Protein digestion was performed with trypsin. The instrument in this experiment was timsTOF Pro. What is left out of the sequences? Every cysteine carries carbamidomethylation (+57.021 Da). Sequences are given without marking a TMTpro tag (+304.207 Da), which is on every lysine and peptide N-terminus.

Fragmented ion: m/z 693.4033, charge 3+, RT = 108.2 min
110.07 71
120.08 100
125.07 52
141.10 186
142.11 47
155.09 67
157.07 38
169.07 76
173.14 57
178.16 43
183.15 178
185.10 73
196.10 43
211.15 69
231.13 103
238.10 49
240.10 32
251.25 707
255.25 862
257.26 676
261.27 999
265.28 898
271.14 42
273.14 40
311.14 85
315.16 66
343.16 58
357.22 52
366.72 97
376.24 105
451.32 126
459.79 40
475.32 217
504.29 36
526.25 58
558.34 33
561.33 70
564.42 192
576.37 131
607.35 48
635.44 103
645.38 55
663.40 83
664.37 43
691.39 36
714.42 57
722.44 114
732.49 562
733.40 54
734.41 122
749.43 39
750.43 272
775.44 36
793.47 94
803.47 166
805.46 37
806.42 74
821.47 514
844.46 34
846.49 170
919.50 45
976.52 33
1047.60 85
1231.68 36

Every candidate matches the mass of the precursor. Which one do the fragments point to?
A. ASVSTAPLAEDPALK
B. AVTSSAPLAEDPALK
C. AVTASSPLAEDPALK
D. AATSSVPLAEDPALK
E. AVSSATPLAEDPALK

Choice B (AVTSSAPLAEDPALK).

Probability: 99%
Labelled peaks:
ion	m/z
y4	732.49
b6	821.47
b5	750.43
b2	475.32
b6-H2O	803.47
b3	576.37
y1	451.32
a5	722.44
b1	376.24
y3	635.44
a6	793.47
y7	1047.60
b4	663.40
PLAED internal	526.25
b4-H2O	645.38
b10	1231.68